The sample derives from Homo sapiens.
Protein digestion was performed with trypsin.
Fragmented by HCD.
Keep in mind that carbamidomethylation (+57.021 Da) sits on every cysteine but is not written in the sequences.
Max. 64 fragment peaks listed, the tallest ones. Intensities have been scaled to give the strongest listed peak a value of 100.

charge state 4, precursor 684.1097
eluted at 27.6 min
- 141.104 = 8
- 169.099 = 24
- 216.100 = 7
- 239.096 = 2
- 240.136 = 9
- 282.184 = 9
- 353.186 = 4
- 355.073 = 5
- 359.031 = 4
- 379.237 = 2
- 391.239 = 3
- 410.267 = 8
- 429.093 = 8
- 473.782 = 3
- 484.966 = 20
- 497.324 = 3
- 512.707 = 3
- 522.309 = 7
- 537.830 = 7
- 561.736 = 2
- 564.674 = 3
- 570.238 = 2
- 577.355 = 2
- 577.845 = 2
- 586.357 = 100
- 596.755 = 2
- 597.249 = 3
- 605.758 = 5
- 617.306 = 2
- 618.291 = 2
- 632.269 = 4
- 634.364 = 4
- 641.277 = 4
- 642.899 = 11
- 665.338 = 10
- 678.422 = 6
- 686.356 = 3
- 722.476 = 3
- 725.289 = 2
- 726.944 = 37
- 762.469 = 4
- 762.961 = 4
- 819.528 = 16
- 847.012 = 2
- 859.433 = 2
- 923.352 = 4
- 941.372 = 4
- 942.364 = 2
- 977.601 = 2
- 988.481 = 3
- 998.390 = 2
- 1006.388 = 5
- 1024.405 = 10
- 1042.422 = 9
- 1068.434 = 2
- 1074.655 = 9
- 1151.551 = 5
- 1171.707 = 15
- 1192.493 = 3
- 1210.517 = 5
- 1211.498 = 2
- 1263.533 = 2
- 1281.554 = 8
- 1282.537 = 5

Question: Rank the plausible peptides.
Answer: ENTENHSETPAAPALPPSAPPKPRPK (prob. 0.99)

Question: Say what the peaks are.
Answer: 497.324 y4, 722.476 y6, 819.528 y7, 410.267 y7++, 977.601 y9, 1074.655 y10, 537.830 y10++, 1171.707 y11, 586.357 y11++, 391.239 y11+++, 642.899 y12++, 678.422 y13++, 726.944 y14++, 484.966 y14+++, 762.469 y15++, 564.674 y17+++, 725.289 b6, 941.372 b8, 1042.422 b9, 570.238 b10++, 1210.517 b11, 605.758 b11++, 1281.554 b12, 641.277 b12++, 577.355 y11-H2O++, 577.845 y11-NH3++, 923.352 b8-H2O, 1024.405 b9-H2O, 512.707 b9-H2O++, 1192.493 b11-H2O, 596.755 b11-H2O++, 597.249 b11-NH3++, 1263.533 b12-H2O, 632.269 b12-H2O++, 216.100 a2, 141.104 internal PA-CO, 169.099 internal PA, 240.136 internal PAA, 282.184 internal PAL, 353.186 internal PPSA, 379.237 internal PALP

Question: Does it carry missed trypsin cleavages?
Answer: No.

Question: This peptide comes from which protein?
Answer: Phosphatase and actin regulator 2 (PHACTR2, O75167), residues 141 to 166.

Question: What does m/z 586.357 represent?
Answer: mz=586.357; ion=y11++; description=the last 11 residues (PPSAPPKPRPK), charge 2+

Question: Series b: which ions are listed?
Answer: b6, b8, b9, b10, b11 and b12.